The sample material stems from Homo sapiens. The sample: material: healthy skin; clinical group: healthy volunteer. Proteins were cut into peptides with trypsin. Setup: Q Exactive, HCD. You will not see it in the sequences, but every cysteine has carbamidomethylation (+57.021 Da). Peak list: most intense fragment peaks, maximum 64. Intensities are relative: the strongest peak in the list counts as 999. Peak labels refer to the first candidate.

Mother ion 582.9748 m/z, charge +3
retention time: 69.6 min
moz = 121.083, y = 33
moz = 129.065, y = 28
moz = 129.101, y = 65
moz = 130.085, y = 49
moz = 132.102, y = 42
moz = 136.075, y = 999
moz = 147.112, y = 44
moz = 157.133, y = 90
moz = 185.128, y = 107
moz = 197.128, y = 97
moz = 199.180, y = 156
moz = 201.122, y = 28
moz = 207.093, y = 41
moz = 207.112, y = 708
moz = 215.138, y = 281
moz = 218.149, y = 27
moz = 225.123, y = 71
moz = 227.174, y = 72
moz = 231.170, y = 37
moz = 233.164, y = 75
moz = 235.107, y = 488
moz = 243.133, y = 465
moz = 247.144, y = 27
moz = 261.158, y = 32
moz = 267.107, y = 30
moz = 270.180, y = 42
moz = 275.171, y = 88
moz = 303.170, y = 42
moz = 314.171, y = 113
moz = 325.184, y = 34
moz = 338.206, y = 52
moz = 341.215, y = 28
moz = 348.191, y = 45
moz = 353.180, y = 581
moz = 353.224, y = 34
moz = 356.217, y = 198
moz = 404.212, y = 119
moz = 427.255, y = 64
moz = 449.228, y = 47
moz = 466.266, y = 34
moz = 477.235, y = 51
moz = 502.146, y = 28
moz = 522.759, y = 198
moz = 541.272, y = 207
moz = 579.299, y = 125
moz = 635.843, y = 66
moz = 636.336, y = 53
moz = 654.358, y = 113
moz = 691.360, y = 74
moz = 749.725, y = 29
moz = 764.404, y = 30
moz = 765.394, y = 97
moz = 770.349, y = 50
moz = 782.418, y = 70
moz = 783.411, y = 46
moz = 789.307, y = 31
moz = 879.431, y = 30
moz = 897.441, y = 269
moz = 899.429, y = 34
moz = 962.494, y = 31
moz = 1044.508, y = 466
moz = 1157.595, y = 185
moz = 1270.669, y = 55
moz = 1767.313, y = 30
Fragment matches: 147.112 is y1+; 218.149 is y2+; 275.171 is y3+; 404.212 is y4+; 541.272 is y5+; 654.358 is y6+; 782.418 is y7+; 897.441 is y8+; 449.228 is y8++; 1044.508 is y9+; 522.759 is y9++; 1157.595 is y10+; 579.299 is y10++; 1270.669 is y11+; 635.843 is y11++; 235.107 is b2+; 348.191 is b3+; 477.235 is b4+; 765.394 is b13++; 129.101 is y1-H2O+; 130.085 is y1-NH3+; 201.122 is y2-NH3+; 764.404 is y7-H2O+; 879.431 is y8-H2O+; 691.360 is y12-H2O++; 783.411 is y14-H2O++; 207.112 is a2+; 129.065 is internal GA; 157.133 is internal AL-CO; 185.128 is internal AL; 199.180 is internal LL-CO; 215.138 is internal LE-CO; 225.123 is internal LE-H2O; 227.174 is internal LL; 233.164 is internal LF-CO; 243.133 is internal LE; 261.158 is internal LF; 267.107 is internal HE; 314.171 is internal ALE; 338.206 is internal LEL-H2O; 356.217 is internal LEL; 427.255 is internal ALEL; 136.075 is immonium Y
Proposed peptide: YALELLFDQLHEGAK
Conf.: very high
Other possibilities: none
Formula: C81H123N19O24 | Theoretical neutral mass: 1745.8988 Da | Intensity explained: 83% | Cleavages seen: 13 of 14 | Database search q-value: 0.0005 | From protein: Protein-L-isoaspartate(D-aspartate) O-methyltransferase (PCMT1, P22061) | Location: 67-81 | Protein's organism: Homo sapiens | Neutral mass: 1745.903 Da | Termini: one end was not made by the enzyme | Stretches of unproven order: Y1-A2